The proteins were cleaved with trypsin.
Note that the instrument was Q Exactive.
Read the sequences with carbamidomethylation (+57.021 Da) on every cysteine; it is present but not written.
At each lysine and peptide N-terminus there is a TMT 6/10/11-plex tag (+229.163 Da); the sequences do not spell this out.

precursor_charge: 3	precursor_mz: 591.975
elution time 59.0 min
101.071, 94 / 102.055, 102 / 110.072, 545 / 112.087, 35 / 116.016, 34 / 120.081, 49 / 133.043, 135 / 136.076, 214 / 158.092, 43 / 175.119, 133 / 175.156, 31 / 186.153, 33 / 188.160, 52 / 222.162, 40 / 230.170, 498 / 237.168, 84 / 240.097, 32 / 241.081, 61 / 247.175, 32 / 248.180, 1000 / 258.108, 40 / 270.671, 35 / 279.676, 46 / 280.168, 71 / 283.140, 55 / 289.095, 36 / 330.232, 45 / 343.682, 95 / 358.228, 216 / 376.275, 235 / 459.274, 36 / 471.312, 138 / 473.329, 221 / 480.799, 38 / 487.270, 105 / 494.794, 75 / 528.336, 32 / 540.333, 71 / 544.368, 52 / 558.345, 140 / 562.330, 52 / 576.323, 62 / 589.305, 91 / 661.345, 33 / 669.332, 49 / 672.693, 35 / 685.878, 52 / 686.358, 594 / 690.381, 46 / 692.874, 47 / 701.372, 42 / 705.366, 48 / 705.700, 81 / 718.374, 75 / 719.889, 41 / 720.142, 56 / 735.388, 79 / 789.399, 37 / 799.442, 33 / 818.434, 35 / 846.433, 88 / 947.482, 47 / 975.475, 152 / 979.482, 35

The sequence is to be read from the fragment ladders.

The uncharged mass of the precursor at m/z 591.975 (3+) is 1772.903 Da.

y ions read from the C-terminal end; the starting point is water plus a proton (19.018):
y1 175.119: +156.101 = R
y(n) 589.305: +414.186 = a stretch of undetermined residues
y(n) 686.358: +97.053 = P
y(n) 799.442: +113.084 = L/I
Last y -> MH+ (whole peptide): 974.47 = a stretch of undetermined residues

Stepping through the b ions from the N-terminus, beginning from a proton (1.007):
b1 358.228: +357.221 = Q with the terminal +229.16
b2 471.312: +113.084 = L/I
b3 558.345: +87.033 = S
b4 718.374: +160.029 = C(+57.02)
b5 846.433: +128.059 = Q
b6 975.475: +129.042 = E

The steps fix QLSCQELP<414.186>R, where a mass stands for residues that they leave open. L stands for leucine or isoleucine, which have the same mass.

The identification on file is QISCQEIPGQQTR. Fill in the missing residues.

Gap 414.186 -> GQQT (414.186)
Whole peptide: calculated 1772.904 Da, measured 1772.903.

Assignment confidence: near certain, 99%
Fragment matches: {"Imm-Q": 101.07, "Imm-E": 102.06, "Imm-R-17": 112.09, "Imm-C(cam)": 133.04, "y1-17": 158.09, "y1": 175.12, "cleaved tag": 230.17, "internal PGQ": 283.14, "a1": 330.23, "y6^2": 343.68, "b1": 358.23, "b2": 471.31, "b3-18": 540.33, "b3": 558.35, "y5": 589.31, "y6-17": 669.33, "y6": 686.36, "a4": 690.38, "b4": 718.37, "y7": 799.44, "a5": 818.43, "b5": 846.43, "a6": 947.48, "b6": 975.48}